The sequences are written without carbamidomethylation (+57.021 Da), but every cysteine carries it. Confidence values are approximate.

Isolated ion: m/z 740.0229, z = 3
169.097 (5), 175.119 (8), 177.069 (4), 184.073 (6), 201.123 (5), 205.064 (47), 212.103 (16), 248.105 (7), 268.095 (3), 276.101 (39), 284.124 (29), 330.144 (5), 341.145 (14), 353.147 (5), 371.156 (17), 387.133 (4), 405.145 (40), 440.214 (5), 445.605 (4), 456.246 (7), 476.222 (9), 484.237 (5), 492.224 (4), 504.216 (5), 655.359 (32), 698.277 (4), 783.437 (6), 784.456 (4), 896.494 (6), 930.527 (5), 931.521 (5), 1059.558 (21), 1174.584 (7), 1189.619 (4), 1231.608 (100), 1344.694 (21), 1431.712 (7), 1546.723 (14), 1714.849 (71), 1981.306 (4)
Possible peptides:
1. M(ox)GAEVPADSLGDEFKGYIFR 0.99
Molecular formula: C99H148N24O32S | Matched intensity: 88% | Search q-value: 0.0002 | Taxon: Verticillium dahliae | Neutral mass: 2217.047 Da | Order not fixed by the main ion series: M1-G2, P6-A7, G16-F19
Annotation:
- internal-PA, 169.097
- y1, 175.119
- a2, 177.069
- internal-SL, 201.123
- b2, 205.064
- b3-CH4SO, 212.103
- a3, 248.105
- b3, 276.101
- internal-PAD, 284.124
- b4-CH4SO, 341.145
- internal-PADS, 371.156
- b4-H2O, 387.133
- b4, 405.145
- b5-CH4SO, 440.214
- internal-PADSL, 484.237
- b5, 504.216
- y5, 655.359
- y6, 783.437
- y7, 930.527
- y8, 1059.558
- y9, 1174.584
- y10, 1231.608
- y11, 1344.694
- y12, 1431.712
- y13, 1546.723
- y15, 1714.849

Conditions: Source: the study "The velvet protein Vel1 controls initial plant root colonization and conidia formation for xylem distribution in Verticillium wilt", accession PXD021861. Species sampled: Verticillium dahliae JR2. Sample details: strain: JR2; material: mycelium; medium: potato dextrose medium; time: 72 h growth; extract: GFP-Trap affinity pull-down. The digest was prepared with trypsin. Spectra were acquired on Q Exactive HF. These are deconvoluted peaks, so an ion of higher charge, the precursor included, can appear at its 1+ m/z.